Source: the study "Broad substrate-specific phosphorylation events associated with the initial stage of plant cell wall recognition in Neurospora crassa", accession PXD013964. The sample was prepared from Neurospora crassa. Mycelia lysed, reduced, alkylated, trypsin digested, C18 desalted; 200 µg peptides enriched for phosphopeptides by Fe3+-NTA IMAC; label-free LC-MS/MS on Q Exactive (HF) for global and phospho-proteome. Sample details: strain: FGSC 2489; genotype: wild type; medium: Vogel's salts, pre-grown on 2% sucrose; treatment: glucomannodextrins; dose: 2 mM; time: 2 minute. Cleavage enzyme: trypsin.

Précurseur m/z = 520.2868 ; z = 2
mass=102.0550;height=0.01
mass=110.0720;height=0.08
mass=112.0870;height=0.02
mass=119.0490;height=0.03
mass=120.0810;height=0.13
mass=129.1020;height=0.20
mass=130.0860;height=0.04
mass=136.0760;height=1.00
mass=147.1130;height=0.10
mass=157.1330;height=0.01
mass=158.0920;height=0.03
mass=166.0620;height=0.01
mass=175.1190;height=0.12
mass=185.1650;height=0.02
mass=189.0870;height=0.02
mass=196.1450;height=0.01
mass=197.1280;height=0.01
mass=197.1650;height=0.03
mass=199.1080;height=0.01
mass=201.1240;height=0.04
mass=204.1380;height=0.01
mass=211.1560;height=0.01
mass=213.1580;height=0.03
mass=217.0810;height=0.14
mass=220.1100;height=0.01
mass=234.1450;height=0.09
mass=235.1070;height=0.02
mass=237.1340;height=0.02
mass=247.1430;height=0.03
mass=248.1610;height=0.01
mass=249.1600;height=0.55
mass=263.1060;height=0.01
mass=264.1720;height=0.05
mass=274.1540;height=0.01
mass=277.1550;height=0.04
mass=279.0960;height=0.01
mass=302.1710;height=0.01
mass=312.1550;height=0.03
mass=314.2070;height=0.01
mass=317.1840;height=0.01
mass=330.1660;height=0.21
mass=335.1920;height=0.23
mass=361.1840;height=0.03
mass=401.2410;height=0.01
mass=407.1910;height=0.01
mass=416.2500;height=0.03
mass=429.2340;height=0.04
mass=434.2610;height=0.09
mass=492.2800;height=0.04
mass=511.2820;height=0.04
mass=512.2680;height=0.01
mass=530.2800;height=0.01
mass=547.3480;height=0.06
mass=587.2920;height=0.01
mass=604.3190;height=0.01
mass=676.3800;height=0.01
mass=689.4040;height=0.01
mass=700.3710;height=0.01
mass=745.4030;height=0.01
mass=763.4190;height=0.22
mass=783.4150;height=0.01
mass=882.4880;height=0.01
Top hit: YISELVTSK [firm, 99%]
Mods: none; Precursor error: -0.7 ppm; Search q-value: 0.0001; Source protein: 26S proteasome non-ATPase regulatory subunit 12 (rpn-5, Q7SH78); Position in protein: 413-421
Ions assigned:
* 102.0550 = imm. E
* 129.1020 = y1-H2O
* 130.0860 = y1-NH3
* 136.0760 = imm. Y
* 147.1130 = y1
* 185.1650 = int. LV-CO
* 189.0870 = int. TS
* 201.1240 = int. IS
* 213.1580 = int. LV
* 217.0810 = int. SE
* 234.1450 = y2
* 249.1600 = a2
* 277.1550 = b2
* 312.1550 = int. ISE-H2O
* 314.2070 = int. LVT
* 317.1840 = y3-H2O
* 330.1660 = int. ISE
* 335.1920 = y3
* 401.2410 = int. LVTS
* 416.2500 = y4-H2O
* 429.2340 = int. SELV
* 434.2610 = y4
* 511.2820 = precursor-H2O(2+)
* 547.3480 = y5
* 745.4030 = y7-H2O
* 763.4190 = y7